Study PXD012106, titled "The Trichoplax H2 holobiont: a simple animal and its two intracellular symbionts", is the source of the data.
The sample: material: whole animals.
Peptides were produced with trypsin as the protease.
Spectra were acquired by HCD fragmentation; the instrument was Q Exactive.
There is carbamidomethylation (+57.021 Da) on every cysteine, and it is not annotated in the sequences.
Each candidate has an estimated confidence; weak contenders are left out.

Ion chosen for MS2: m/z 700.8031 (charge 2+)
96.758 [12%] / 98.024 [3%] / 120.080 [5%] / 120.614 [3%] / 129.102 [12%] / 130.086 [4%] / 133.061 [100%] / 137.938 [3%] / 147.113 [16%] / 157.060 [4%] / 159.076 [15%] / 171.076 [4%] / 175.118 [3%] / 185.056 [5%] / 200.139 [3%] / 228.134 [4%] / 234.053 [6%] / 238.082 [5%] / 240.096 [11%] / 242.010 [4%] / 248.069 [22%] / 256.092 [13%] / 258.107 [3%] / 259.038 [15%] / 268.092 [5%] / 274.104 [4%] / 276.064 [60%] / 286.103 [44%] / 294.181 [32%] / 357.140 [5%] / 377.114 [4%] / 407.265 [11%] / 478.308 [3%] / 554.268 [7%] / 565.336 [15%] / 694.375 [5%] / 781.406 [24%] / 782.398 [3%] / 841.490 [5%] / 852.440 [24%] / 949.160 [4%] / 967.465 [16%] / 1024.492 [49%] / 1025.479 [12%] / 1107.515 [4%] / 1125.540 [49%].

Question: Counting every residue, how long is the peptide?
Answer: A total of 13 residues.

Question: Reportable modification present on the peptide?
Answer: None.

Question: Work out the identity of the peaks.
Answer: 147.113 y1, 294.181 y2, 407.265 y3, 565.336 y5, 694.375 y6, 781.406 y7, 852.440 y8, 967.465 y9, 1024.492 y10, 1125.540 y11, 276.064 b2, 377.114 b3, 129.102 y1-H2O, 130.086 y1-NH3, 554.268 y11-H2O++, 248.069 a2, 159.076 int TG, 256.092 int TGD-H2O, 274.104 int TGD, 120.080 immonium F

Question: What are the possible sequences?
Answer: DCTGDASESAIFK, 0.99

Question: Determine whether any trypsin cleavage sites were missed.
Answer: It has none.

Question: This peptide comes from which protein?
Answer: Sodium/potassium-transporting ATPase subunit alpha (TRIADDRAFT_63163, B3RIH3, Trichoplax adhaerens), residues 414 to 426; it is shared, with other genes numbering 1.

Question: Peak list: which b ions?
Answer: b2 and b3.

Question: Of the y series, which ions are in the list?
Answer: y1, y2, y3, y5, y6, y7, y8, y9, y10 and y11.